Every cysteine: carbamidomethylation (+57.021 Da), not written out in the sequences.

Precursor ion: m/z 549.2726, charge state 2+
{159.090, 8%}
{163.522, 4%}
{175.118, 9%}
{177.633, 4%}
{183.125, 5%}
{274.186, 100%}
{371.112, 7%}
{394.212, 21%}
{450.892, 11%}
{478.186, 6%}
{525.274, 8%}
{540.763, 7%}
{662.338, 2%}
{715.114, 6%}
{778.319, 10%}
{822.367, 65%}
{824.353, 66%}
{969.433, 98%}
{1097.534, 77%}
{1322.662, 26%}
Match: KFGNDFDVR
Confidence: very strong, 99%
Formula: C49H72N14O15; Mass error: +0.4 ppm; Share of listed intensity explained: 77%; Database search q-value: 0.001; Protein's organism: Paramecium tetraurelia; Measured neutral mass: 1096.531 Da
Annotation:
{159.090, 8%} = ?
{163.522, 4%} = ?
{175.118, 9%} = y1
{177.633, 4%} = ?
{183.125, 5%} = ?
{274.186, 100%} = y2
{371.112, 7%} = ?
{394.212, 21%} = ?
{450.892, 11%} = ?
{478.186, 6%} = ?
{525.274, 8%} = ?
{540.763, 7%} = ?
{662.338, 2%} = ?
{715.114, 6%} = ?
{778.319, 10%} = ?
{822.367, 65%} = y7
{824.353, 66%} = b7
{969.433, 98%} = y8
{1097.534, 77%} = p
{1322.662, 26%} = ?

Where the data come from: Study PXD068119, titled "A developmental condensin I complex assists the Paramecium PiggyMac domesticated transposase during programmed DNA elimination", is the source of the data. The biological material was derived from Paramecium tetraurelia. Proteins were cut into peptides with trypsin. Instrument of acquisition: timsTOF Pro 2.